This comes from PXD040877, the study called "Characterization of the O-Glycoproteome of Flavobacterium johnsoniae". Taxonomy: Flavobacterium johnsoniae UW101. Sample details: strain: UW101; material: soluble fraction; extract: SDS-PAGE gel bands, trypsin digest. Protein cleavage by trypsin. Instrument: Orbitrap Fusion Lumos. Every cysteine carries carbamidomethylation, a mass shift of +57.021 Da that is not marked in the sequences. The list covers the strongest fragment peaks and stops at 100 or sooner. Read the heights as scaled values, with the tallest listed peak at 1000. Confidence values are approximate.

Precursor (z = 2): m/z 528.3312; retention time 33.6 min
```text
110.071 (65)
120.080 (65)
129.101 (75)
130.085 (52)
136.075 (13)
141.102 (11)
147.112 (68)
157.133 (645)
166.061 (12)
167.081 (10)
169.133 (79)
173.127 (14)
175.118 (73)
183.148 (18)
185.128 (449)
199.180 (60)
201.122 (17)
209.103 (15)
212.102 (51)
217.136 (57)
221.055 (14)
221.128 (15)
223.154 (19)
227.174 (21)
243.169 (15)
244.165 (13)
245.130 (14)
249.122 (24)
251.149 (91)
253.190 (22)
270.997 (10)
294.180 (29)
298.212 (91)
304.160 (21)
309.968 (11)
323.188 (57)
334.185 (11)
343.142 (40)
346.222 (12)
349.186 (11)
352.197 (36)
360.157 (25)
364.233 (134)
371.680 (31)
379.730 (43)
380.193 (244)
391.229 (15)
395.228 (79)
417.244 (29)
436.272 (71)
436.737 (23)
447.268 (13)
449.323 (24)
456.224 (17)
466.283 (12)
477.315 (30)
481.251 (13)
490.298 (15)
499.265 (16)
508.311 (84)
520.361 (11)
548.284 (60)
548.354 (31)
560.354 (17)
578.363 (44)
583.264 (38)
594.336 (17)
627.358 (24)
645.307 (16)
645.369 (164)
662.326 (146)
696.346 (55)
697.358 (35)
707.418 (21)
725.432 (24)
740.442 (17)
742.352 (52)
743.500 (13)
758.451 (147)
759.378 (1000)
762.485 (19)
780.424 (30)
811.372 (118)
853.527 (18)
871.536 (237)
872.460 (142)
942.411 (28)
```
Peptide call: AILLHLTFK [confident]
Elemental formula: C52H86N12O11 | Mass error: -5.7 ppm | Matched intensity: 51% | Backbone bonds with an ion: 7 of 8 | Precursor neutral mass: 1054.648 Da
Fragment matches: y1 (147.112), y2 (294.180), y3 (395.228), y4 (508.311), y5 (645.369), y5 2+ (323.188), y6 (758.451), y6 2+ (379.730), y7 (871.536), y7 2+ (436.272), b2 (185.128), b3 (298.212), b5 (548.354), b7 (762.485), y1-H2O (129.101), y1-NH3 (130.085), y4-H2O (490.298), y5-H2O (627.358), y6-H2O (740.442), y7-H2O (853.527), a2 (157.133), a5 (520.361), internal IL-CO (199.180), internal TF-CO (221.128), internal LH-CO (223.154), internal IL (227.174), internal TF (249.122), internal LH (251.149), internal HLT-H2O (334.185), internal HLT (352.197), internal LLH (364.233), internal ILLH (477.315), internal HLTF (499.265), imm. H (110.071), imm. F (120.080)
Looks chimeric with: AIIPNMIER, 2+, precursor 528.79. Ions: y1 (175.118), y2 (304.160), y3 (417.244), y4 (548.284), y5 (662.326), y6 (759.378), y7 (872.460)